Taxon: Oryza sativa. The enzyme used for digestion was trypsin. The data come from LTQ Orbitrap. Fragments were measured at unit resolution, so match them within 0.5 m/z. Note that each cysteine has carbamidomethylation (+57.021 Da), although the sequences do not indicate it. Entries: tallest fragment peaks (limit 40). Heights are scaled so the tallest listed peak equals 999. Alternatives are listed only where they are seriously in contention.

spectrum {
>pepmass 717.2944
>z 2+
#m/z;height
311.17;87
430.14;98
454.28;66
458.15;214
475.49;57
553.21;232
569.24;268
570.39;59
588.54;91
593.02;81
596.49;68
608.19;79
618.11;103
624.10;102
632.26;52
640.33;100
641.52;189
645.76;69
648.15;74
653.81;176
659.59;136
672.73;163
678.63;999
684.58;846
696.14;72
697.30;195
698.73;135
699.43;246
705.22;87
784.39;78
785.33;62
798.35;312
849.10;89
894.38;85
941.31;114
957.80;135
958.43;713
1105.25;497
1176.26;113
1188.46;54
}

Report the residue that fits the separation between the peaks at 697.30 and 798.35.
The difference is 101.05, which corresponds to threonine (T), residue mass 101.05.

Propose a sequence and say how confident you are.
EGAAFCTQDCFK (confidence 99%)

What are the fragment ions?
311.17 b4-18, 454.28 y3, 458.15 b5-18, 553.21 y8^2, 569.24 y4, 570.39 y4 M+1, 608.19 a6, 697.30 y5, 798.35 y6, 941.31 y7-17, 958.43 y7, 1105.25 y8

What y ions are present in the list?
y3, y4, y5, y6, y7 and y8.